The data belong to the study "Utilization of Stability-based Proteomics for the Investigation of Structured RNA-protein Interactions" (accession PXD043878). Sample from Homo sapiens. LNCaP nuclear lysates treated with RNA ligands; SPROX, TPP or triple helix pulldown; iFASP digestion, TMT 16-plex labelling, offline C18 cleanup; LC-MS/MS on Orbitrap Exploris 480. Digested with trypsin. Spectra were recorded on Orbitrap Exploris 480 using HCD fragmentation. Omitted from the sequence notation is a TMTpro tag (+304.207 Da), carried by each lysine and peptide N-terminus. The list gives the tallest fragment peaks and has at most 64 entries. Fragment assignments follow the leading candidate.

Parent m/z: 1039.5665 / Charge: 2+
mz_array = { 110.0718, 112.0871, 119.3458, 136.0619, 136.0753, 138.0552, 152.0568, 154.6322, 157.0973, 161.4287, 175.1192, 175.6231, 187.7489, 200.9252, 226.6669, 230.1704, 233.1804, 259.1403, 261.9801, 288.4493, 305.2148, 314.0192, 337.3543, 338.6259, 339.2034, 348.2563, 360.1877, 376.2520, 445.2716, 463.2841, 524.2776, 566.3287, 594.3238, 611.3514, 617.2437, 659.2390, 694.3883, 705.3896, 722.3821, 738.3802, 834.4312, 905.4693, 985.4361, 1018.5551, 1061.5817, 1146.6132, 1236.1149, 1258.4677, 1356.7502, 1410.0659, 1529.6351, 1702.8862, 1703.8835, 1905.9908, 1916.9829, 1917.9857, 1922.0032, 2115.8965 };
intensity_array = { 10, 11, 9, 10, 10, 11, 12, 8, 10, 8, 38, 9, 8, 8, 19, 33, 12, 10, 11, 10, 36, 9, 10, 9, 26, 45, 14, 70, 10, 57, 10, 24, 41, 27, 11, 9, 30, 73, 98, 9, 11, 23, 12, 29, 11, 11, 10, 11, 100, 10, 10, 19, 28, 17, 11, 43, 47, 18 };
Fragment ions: y1 175.1192; y7 705.3896; y8 834.4312; y9 905.4693; y10 1018.5551; y11 1146.6132; y13 1356.7502; y16 1702.8862; b1 376.2520; b2 463.2841; b3 594.3238; b4 722.3821; y2-NH3 259.1403; y3-NH3 360.1877; b2-H2O 445.2716; a1 348.2563; a3 566.3287; a4 694.3883; internal-QPI 339.2034; imm(R-NH3) 112.0871; whole tag 305.2148; y16 13C 1703.8835
Candidates, best first:
- ASMQPIQIAEGTGITTR (0.99)
Error: +1.1 ppm
Explained intensity: 62%
Backbone bonds with an ion: 10 of 16
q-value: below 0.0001
Protein: Nuclear mitotic apparatus protein 1 (NUMA1, Q14980)
Precursor neutral mass: 2077.118 Da